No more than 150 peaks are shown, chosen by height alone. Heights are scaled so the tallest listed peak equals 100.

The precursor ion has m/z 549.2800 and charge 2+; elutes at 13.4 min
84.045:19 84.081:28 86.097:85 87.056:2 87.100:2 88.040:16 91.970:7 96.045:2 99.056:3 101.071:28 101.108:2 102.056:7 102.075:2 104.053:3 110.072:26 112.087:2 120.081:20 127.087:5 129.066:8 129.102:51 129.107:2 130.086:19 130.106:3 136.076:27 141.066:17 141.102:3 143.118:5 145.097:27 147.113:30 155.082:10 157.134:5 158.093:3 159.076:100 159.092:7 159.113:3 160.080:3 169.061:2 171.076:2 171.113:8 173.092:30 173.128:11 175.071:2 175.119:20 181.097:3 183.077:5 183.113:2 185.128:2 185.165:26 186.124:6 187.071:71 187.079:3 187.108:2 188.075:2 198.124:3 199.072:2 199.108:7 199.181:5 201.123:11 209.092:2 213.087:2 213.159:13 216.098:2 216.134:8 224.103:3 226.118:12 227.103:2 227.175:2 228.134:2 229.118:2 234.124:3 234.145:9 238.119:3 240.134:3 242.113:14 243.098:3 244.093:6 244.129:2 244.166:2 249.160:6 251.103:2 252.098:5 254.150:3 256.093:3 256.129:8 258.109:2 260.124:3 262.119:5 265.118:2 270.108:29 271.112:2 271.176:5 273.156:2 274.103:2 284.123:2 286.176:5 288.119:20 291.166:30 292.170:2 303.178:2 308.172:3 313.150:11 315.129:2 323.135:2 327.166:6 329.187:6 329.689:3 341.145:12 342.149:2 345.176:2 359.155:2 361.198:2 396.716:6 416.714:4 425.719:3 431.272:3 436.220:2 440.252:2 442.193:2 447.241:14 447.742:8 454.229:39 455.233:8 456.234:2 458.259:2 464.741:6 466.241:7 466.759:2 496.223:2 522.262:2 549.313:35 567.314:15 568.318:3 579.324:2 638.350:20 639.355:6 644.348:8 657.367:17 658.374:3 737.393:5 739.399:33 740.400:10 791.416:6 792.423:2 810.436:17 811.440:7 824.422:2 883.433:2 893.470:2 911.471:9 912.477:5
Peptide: DATATAIYGSK
Estimated confidence: almost certain, 99%
Formula: C47H76N12O18; Calculated mass: 1096.5401 Da; Precursor mass error: +4.9 ppm; Intensity explained: 60%; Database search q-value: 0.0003; Observed mass: 1096.545 Da
Annotation: 84.081 -> imm K-NH3, 86.097 -> imm L/I, 87.100 -> imm L/I 13C, 88.040 -> a_1, 101.108 -> imm K, 129.102 -> y_1-H2O, 130.086 -> y_1-NH3, 130.106 -> y_1-H2O 13C, 136.076 -> imm Y, 145.097 -> internal AT-CO, 147.113 -> y_1, 155.082 -> internal AT-H2O, 157.134 -> internal AI-CO, 159.076 -> a_2, 160.080 -> a_2 13C, 169.061 -> b_2-H2O, 173.092 -> internal AT, 185.128 -> internal AI, 187.071 -> b_2, 188.075 -> b_2 13C, 216.134 -> y_2-H2O, 226.118 -> internal ATA-H2O, 234.145 -> y_2, 244.129 -> internal ATA, 260.124 -> a_3, 270.108 -> b_3-H2O, 271.112 -> b_3-H2O 13C, 273.156 -> y_3-H2O, 286.176 -> internal TAI, 288.119 -> b_3, 291.166 -> y_3, 292.170 -> y_3 13C, 341.145 -> b_4-H2O, 342.149 -> b_4-H2O 13C, 345.176 -> internal ATAT, 359.155 -> b_4, 361.198 -> y_7-H2O(2+), 396.716 -> y_8-H2O(2+), 436.220 -> y_4-H2O, 442.193 -> b_5-H2O, 447.241 -> y_9-H2O(2+), 447.742 -> y_9-H2O(2+) 13C, 454.229 -> y_4, 455.233 -> y_4 13C, 456.234 -> y_4 13C2, 567.314 -> y_5, 568.318 -> y_5 13C, 638.350 -> y_6, 639.355 -> y_6 13C, 739.399 -> y_7, 740.400 -> y_7 13C, 810.436 -> y_8, 811.440 -> y_8 13C, 893.470 -> y_9-H2O

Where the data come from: Proteolysis: trypsin. Spectra were recorded on Q Exactive using HCD fragmentation.